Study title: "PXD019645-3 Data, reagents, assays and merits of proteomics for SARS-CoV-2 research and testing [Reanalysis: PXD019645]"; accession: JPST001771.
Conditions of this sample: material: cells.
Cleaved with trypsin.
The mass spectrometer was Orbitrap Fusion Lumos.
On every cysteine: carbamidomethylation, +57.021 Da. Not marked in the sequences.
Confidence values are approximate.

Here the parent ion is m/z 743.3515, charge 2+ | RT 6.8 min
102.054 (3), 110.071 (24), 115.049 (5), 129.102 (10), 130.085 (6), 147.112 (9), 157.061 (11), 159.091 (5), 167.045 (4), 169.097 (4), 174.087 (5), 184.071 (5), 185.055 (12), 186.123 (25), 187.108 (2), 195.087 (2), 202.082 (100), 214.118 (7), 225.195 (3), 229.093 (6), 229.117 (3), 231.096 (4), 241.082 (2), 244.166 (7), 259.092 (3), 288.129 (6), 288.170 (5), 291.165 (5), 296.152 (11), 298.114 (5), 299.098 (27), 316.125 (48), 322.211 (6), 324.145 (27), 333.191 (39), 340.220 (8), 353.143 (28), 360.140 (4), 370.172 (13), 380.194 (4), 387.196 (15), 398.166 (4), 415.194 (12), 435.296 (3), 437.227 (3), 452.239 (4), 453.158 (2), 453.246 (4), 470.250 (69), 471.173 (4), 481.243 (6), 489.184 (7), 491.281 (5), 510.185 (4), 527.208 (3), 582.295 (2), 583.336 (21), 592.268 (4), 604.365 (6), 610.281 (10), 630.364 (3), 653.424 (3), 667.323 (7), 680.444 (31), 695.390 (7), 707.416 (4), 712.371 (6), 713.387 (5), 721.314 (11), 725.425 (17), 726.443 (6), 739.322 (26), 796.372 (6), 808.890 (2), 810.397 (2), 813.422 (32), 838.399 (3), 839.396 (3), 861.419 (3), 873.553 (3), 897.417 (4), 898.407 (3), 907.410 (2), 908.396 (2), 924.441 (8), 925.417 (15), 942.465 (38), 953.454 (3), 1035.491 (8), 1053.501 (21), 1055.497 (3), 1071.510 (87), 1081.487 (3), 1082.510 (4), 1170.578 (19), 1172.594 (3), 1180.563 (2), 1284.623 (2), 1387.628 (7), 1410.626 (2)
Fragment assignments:
y1: 147.112
y2: 333.191
y3: 470.250
y4: 583.336
y5: 712.371
y6: 813.422
y7: 942.465
y8: 1071.510
y9: 1170.578
y10: 1284.623
b2: 202.082
b3: 316.125
b4: 415.194
y1-H2O: 129.102
y1-NH3: 130.085
y3-H2O: 452.239
y8-H2O: 1053.501
b2-H2O: 184.071
b2-NH3: 185.055
b3-H2O: 298.114
b3-NH3: 299.098
b4-NH3: 398.166
b5-NH3: 527.208
a2: 174.087
a3: 288.129
a4: 387.196
NV-CO internal: 186.123
NV internal: 214.118
NN internal: 229.093
VE internal: 229.117
ET internal: 231.096
EE-H2O internal: 241.082
EE internal: 259.092
HW-CO internal: 296.152
HW internal: 324.145
EET internal: 360.140
EIH internal: 380.194
IHW internal: 437.227
TEIH internal: 481.243
EETE internal: 489.184
imm. E: 102.054
imm. H: 110.071
imm. W: 159.091
Match: SNNVEETEIHWK - confident
Formula: C64H96N18O23 | Calculated monoisotopic mass: 1484.6896 Da | Explained intensity: 68% | Cleavages seen: 10 of 11 | Residues the ladder does not order: S1-N2